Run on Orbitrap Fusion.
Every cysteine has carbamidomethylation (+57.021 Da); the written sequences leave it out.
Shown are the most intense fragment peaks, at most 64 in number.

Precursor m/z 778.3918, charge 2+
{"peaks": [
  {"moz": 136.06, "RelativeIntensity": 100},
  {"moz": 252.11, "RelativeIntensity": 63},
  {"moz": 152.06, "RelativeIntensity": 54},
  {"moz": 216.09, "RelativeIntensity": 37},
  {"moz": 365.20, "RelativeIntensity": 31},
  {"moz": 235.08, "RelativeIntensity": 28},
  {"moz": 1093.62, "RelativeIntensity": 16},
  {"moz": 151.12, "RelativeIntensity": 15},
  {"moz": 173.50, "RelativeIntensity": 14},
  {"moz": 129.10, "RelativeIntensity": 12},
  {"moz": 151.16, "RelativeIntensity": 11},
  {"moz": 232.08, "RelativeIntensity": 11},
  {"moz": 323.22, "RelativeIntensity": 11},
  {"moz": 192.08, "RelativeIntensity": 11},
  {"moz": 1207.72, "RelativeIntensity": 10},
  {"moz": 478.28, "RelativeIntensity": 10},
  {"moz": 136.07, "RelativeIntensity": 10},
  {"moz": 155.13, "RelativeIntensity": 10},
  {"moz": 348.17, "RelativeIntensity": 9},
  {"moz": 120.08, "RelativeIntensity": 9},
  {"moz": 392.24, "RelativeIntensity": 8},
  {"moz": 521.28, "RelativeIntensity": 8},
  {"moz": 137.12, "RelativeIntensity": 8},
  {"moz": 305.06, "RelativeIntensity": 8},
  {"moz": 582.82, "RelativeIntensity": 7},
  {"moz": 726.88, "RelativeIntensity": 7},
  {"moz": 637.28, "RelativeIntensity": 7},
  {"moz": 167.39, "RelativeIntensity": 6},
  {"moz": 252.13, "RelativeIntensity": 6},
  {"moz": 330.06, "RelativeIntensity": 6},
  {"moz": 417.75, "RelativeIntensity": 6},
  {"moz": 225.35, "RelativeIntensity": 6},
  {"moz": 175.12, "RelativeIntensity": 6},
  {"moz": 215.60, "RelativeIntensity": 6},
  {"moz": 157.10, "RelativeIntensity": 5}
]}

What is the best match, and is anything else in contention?
#1 NHLLQFALES[Phospho]PAK[Label:13C(6)15N(2)], 99%

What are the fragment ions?
y1 155.13; y3 323.22; b2 252.11; b3 365.20; b4 478.28; y1-H2O 137.12; y4-H3PO4 392.24; y10-H3PO4 1093.62; b2-NH3 235.08; b3-NH3 348.17; imm F 120.08

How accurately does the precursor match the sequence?
Using the theoretical m/z of 778.3916, one obtains an error of +0.2 ppm.

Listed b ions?
b2, b3 and b4.

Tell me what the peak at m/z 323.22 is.
The ion y3 gives the peak at m/z 323.22; it corresponds to the last 3 residues (PAK), charge 1+.